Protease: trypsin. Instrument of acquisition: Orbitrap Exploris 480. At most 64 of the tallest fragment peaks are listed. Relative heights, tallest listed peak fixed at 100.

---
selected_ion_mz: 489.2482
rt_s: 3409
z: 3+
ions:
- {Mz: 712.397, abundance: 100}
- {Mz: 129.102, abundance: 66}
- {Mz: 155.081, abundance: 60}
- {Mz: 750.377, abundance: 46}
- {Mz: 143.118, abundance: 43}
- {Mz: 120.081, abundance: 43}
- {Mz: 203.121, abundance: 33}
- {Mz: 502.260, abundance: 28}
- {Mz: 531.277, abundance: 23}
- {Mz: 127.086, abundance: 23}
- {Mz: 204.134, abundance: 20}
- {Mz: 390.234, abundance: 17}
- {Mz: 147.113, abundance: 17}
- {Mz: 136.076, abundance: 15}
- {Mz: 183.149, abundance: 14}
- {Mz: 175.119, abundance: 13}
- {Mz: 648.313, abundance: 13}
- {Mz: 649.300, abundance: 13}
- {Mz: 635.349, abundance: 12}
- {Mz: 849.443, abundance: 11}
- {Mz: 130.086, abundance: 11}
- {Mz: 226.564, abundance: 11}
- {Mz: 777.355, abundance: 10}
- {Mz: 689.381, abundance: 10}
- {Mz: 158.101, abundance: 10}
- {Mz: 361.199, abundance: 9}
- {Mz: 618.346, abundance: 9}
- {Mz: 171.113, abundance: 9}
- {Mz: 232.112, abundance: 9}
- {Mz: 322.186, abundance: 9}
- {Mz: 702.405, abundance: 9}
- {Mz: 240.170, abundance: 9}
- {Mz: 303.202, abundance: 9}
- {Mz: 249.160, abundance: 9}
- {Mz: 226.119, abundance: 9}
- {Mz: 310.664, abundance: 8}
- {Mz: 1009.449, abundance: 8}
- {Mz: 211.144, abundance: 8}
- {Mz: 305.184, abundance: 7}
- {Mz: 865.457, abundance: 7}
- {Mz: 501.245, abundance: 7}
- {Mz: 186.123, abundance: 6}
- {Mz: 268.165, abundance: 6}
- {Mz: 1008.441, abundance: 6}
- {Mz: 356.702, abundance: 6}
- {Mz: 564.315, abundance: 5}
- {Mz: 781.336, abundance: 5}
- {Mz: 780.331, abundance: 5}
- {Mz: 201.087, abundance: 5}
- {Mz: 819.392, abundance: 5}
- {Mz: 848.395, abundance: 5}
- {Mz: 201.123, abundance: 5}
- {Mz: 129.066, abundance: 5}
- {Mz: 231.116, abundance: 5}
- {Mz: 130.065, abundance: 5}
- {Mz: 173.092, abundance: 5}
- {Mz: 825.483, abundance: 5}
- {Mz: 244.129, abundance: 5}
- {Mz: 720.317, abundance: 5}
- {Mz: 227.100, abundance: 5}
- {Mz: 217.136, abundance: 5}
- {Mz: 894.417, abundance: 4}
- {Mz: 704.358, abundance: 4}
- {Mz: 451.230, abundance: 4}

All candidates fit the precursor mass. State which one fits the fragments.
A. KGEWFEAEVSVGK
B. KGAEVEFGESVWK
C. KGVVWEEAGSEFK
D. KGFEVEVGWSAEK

A fits best. The counts of b and y ions that match are 11 for A, 2 for B, 2 for C and 2 for D.

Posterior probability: 99%
Peak labels:
147.113 → y1
204.134 → y2
303.202 → y3
390.234 → y4
618.346 → y6
689.381 → y7
186.123 → b2
501.245 → b4
648.313 → b5
777.355 → b6
848.395 → b7
129.102 → y1-H2O
130.086 → y1-NH3
120.081 → F immonium